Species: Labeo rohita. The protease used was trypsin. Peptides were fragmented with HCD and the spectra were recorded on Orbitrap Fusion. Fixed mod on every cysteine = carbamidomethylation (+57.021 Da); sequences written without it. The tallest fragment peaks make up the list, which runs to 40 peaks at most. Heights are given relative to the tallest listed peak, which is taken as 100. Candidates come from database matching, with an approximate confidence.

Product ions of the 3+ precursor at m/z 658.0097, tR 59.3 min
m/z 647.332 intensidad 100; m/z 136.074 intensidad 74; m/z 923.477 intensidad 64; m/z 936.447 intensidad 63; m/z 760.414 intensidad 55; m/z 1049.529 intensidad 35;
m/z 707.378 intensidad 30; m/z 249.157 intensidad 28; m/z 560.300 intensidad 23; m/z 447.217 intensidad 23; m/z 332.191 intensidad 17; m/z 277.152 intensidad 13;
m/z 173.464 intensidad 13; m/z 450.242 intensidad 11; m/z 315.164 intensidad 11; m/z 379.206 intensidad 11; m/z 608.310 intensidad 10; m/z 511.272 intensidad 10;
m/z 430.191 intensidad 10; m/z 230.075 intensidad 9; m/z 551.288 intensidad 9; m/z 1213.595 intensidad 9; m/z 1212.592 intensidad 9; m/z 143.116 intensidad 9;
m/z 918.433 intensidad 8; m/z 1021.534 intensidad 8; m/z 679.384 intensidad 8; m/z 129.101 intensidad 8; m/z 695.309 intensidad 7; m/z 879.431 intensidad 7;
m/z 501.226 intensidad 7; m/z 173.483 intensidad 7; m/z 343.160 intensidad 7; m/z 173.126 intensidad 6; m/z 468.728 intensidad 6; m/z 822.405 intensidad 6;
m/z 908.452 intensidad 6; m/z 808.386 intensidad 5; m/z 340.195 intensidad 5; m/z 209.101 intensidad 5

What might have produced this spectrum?
#1 IQHATGVN[+0.9840]GGIYLSIDNAK (secure)

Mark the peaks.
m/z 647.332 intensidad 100 y6; m/z 136.074 intensidad 74 Y immonium; m/z 923.477 intensidad 64 y8; m/z 936.447 intensidad 63 b10; m/z 760.414 intensidad 55 y7; m/z 1049.529 intensidad 35 b11;
m/z 707.378 intensidad 30 b7; m/z 249.157 intensidad 28 IY-CO internal; m/z 560.300 intensidad 23 y5; m/z 447.217 intensidad 23 y4; m/z 332.191 intensidad 17 y3; m/z 277.152 intensidad 13 IY internal;
m/z 173.464 intensidad 13 ?; m/z 450.242 intensidad 11 b4; m/z 315.164 intensidad 11 y3-NH3; m/z 379.206 intensidad 11 b3; m/z 608.310 intensidad 10 b6; m/z 511.272 intensidad 10 ?;
m/z 430.191 intensidad 10 y4-NH3; m/z 230.075 intensidad 9 DN internal; m/z 551.288 intensidad 9 b5; m/z 1213.595 intensidad 9 b12 isotope; m/z 1212.592 intensidad 9 b12; m/z 143.116 intensidad 9 ?;
m/z 918.433 intensidad 8 b10-H2O; m/z 1021.534 intensidad 8 a11; m/z 679.384 intensidad 8 a7; m/z 129.101 intensidad 8 y1-H2O; m/z 695.309 intensidad 7 ?; m/z 879.431 intensidad 7 b9;
m/z 501.226 intensidad 7 ?; m/z 173.483 intensidad 7 ?; m/z 343.160 intensidad 7 IDN internal; m/z 173.126 intensidad 6 ?; m/z 468.728 intensidad 6 b10++; m/z 822.405 intensidad 6 b8;
m/z 908.452 intensidad 6 a10; m/z 808.386 intensidad 5 ?; m/z 340.195 intensidad 5 ?; m/z 209.101 intensidad 5 HA internal

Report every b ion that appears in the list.
b3, b4, b5, b6, b7, b8, b9, b10, b11 and b12.